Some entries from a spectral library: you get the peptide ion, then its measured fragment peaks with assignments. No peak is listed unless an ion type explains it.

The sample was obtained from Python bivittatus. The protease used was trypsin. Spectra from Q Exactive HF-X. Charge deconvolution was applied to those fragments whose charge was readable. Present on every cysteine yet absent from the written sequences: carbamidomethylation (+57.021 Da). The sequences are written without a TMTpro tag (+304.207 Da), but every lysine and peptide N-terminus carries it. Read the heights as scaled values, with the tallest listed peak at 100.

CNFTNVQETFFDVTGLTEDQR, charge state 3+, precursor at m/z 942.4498
(120.081 37) <Imm-F>
(175.119 11) <y1>
(216.098 7) <int(TN)>
(221.129 7) <int(FT-CO)>
(228.134 7) <int(VQ)>
(249.123 6) <int(FT)>
(258.109 13) <int(QE)>
(286.151 7) <y2-NH3>
(303.178 74) <y2>
(305.215 8) <cleaved tag>
(341.146 19) <int(QET-H2O)>
(359.155 6) <int(QET)>
(410.171 6) <int(FFD)>
(418.205 8) <y3>
(465.245 8) <b1>
(547.248 9) <y4>
(579.289 21) <b2>
(648.295 17) <y5>
(698.362 14) <a3>
(726.357 40) <b3>
(761.379 10) <y6>
(809.394 21) <b4-H2O>
(818.401 46) <y7>
(827.404 37) <b4>
(919.449 51) <y8>
(923.436 14) <b5-H2O>
(1012.522 10) <a6>
(1018.517 28) <y9>
(1023.492 5) <b6-NH3>
(1040.516 100) <b6>
(1133.544 32) <y10>
(1151.549 6) <b7-NH3>
(1168.574 21) <b7>
(1280.591 6) <b8-NH3>
(1280.613 41) <y11>
(1297.613 26) <b8>
(1380.651 14) <b9-H2O>
(1398.663 10) <b9>
(1427.680 14) <y12>
(1528.728 12) <y13>
(1657.771 5) <y14>
Assignment confidence: almost certain, 99%